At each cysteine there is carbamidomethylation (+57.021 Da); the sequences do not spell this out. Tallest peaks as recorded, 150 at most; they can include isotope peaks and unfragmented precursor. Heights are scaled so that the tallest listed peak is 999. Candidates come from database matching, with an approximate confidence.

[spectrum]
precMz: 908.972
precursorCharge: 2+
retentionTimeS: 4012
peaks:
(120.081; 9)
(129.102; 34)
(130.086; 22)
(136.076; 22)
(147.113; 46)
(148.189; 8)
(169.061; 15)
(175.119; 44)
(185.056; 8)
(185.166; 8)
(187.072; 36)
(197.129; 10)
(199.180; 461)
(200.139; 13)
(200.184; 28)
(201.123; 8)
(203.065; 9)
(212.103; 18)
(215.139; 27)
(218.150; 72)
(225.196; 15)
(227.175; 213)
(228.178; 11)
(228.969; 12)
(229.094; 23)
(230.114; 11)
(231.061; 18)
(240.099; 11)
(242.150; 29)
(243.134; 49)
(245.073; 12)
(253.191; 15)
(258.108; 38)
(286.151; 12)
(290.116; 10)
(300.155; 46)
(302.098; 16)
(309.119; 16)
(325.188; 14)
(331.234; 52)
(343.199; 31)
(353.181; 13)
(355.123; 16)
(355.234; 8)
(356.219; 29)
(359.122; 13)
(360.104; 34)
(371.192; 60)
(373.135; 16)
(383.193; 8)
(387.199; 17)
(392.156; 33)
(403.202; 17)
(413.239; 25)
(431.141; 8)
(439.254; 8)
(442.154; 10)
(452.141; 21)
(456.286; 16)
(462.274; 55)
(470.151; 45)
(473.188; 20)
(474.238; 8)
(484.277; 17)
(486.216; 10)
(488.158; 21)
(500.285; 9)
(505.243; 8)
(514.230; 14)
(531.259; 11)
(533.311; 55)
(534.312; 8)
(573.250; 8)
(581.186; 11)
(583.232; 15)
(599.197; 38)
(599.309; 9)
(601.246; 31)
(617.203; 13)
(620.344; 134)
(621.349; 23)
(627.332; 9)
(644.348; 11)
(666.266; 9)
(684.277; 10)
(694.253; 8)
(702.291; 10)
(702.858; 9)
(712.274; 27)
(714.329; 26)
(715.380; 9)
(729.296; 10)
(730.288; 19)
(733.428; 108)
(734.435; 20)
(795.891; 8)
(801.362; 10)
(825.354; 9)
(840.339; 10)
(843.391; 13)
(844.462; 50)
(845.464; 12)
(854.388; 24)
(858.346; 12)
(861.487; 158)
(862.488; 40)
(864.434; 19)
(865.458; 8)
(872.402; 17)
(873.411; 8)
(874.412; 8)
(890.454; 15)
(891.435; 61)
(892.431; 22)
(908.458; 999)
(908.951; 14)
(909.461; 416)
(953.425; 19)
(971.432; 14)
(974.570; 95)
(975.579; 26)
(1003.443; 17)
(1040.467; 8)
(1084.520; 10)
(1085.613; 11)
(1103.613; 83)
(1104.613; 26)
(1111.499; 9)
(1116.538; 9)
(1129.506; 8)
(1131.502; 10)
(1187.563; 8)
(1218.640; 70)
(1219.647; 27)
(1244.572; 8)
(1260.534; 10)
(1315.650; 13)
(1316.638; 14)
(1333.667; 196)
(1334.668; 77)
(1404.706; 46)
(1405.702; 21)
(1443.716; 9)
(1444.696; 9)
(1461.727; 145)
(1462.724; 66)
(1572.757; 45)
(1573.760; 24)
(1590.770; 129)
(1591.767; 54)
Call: IIEGADDEIQLSAMLAK (99%)
PTMs: none | Chemical formula: C78H133N19O28S | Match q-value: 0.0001 | Measured neutral mass: 1815.929 Da | Order not fixed by the main ion series: none
Fragment matches: 147.113 y1+; 218.150 y2+; 331.234 y3+; 462.274 y4+; 533.311 y5+; 620.344 y6+; 733.428 y7+; 861.487 y8+; 974.570 y9+; 1103.613 y10+; 1218.640 y11+; 1333.667 y12+; 1404.706 y13+; 702.858 y13++; 1461.727 y14+; 1590.770 y15+; 795.891 y15++; 227.175 b2+; 356.219 b3+; 413.239 b4+; 484.277 b5+; 599.309 b6+; 714.329 b7+; 1084.520 b10+; 129.102 y1-H2O+; 130.086 y1-NH3+; 200.139 y2-H2O+; 201.123 y2-NH3+; 844.462 y8-NH3+; 1085.613 y10-H2O+; 1315.650 y12-H2O+; 1316.638 y12-NH3+; 1443.716 y14-H2O+; 1444.696 y14-NH3+; 1572.757 y15-H2O+; 199.180 a2+; 169.061 int(EG-H2O); 187.072 int(EG); 203.065 int(DD-CO); 215.139 int(IE-CO); 231.061 int(DD); 240.099 int(EGA-H2O); 242.150 int(IQ); 243.134 int(IE); 258.108 int(EGA); 290.116 int(SAM); 300.155 int(IEG); 302.098 int(ADD); 353.181 int(EIQ-H2O); 355.234 int(IQL); 359.122 int(GADD); 360.104 int(DDE); 371.192 int(EIQ); 373.135 int(EGAD); 403.202 int(LSAM); 431.141 int(ADDE); 473.188 int(DDEI); 486.216 int(DEIQ); 200.184 a2+ iso1; 228.178 b2+ iso1; 534.312 y5+ iso1; 621.349 y6+ iso1; 734.435 y7+ iso1; 845.464 y8-NH3+ iso1; 862.488 y8+ iso1; 975.579 y9+ iso1; 1104.613 y10+ iso1; 1219.647 y11+ iso1; 1334.668 y12+ iso1; 1405.702 y13+ iso1; 1462.724 y14+ iso1; 1573.760 y15-H2O+ iso1; 1591.767 y15+ iso1

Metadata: Recorded for this sample: organism: Metallosphaera javensis; material: whole cells; treatment: none (host monoculture). The proteins underwent trypsin digestion. Fragmentation was carried out by HCD, with Orbitrap Exploris 480 as the instrument.